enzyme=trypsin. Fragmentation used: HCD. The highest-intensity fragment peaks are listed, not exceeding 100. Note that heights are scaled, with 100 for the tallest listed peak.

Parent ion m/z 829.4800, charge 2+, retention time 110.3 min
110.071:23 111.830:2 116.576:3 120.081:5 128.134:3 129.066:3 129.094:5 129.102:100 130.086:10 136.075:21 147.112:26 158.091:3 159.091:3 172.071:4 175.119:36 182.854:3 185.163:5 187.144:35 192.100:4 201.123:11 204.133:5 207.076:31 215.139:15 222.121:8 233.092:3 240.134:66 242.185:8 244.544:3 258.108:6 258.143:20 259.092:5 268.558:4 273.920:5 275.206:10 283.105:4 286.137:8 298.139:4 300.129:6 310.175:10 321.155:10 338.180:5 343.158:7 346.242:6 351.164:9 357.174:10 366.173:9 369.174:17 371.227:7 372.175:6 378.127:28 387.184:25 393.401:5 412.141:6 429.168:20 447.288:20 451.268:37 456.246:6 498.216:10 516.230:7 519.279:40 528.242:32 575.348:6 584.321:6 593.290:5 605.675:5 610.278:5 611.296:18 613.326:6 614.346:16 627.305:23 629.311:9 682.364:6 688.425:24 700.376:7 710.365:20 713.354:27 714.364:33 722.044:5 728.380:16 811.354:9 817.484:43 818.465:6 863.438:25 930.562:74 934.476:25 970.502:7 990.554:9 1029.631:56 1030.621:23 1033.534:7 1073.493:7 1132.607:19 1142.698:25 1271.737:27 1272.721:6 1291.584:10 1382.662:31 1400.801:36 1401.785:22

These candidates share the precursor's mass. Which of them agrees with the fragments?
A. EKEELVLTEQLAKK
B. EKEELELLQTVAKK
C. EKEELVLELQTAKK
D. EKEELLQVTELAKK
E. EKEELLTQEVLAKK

C fits best.

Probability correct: 90%
Assigned peaks:
- y1-H2O+, 129.102
- y8+, 930.562
- b2-H2O+, 240.134
- y9+, 1029.631
- y7+, 817.484
- y12+, 1400.801
- y11+, 1271.737
- y1+, 147.112
- b3+, 387.184
- y10+, 1142.698
- y6+, 688.425
- b2+, 258.143
- y4+, 447.288
- b6-H2O+, 710.365
- b5-H2O+, 611.296
- b3-H2O+, 369.174
- b6+, 728.380
- b4-H2O+, 498.216
- y1-NH3+, 130.086
- y2+, 275.206
- b5+, 629.311
- b4+, 516.230
- b8+, 970.502
- y5+, 575.348
- internal-EEL, 372.175
- y3+, 346.242